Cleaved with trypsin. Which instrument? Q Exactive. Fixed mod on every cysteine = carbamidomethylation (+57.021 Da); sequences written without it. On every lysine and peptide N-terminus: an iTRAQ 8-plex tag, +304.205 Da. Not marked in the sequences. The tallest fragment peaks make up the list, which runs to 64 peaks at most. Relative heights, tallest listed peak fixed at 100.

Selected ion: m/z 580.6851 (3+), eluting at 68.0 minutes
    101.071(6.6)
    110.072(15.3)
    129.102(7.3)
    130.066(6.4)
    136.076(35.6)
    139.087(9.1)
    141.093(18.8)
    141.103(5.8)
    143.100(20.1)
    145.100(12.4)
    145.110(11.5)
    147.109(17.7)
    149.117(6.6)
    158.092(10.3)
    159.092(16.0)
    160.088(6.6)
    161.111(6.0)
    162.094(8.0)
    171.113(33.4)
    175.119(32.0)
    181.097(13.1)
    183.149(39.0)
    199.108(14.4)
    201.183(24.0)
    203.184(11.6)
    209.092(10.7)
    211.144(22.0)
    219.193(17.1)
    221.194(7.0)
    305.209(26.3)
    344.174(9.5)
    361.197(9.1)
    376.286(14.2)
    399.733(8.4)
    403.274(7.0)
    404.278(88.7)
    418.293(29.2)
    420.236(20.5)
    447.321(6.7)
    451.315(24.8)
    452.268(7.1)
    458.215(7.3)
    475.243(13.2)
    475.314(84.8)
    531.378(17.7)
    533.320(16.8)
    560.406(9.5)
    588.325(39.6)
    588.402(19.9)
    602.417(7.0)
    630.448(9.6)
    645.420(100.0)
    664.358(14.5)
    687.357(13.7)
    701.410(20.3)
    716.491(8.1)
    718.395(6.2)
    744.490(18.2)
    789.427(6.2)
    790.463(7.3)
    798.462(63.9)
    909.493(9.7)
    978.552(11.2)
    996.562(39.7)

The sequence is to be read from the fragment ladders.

Given a precursor m/z of 580.6851 and a charge of 3+, the neutral mass equals 1739.033 Da.

y ladder, read from the C-terminal end, beginning with water plus a proton (19.018):
y1 175.119: +156.101 = R
y2 361.197: +186.078 = W
y3 475.243: +114.046 = N
y4 588.325: +113.082 = L/I
y5 701.410: +113.085 = L/I
y6 798.462: +97.052 = P
y8 996.562: +198.100 = possibly P + T (order not shown)
Intact peptide (MH+) less the final y ion: 743.48 = residues left unassigned

b series, read from the N-terminus, beginning at a proton (1.007):
b1 404.278: +403.271 = V with the terminal +304.21
b2 475.314: +71.036 = A
b3 588.402: +113.088 = L/I
b4 645.420: +57.018 = G
b5 744.490: +99.070 = V

Putting the steps together: VALGV{198.100}PLLNWR. This is not a full sequence. L is written for L/I.

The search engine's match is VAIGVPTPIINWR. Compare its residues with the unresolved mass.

PT weighs 198.100, for the gap of 198.100.
Peptide mass: 1739.040 Da (calculated).

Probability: 0.99
Labelled peaks:
* 158.09 = y1-NH3
* 159.09 = imm W
* 171.11 = IG internal
* 175.12 = y1
* 181.10 = PT-H2O internal
* 183.15 = PI-CO internal
* 199.11 = PT internal
* 211.14 = PI internal
* 344.17 = y2-NH3
* 361.20 = y2
* 376.29 = a1
* 399.73 = y6++
* 404.28 = b1
* 447.32 = a2
* 458.22 = y3-NH3
* 475.24 = y3
* 475.31 = b2
* 560.41 = a3
* 588.33 = y4
* 588.40 = b3
* 645.42 = b4
* 701.41 = y5
* 744.49 = b5
* 798.46 = y6
* 978.55 = y8-H2O
* 996.56 = y8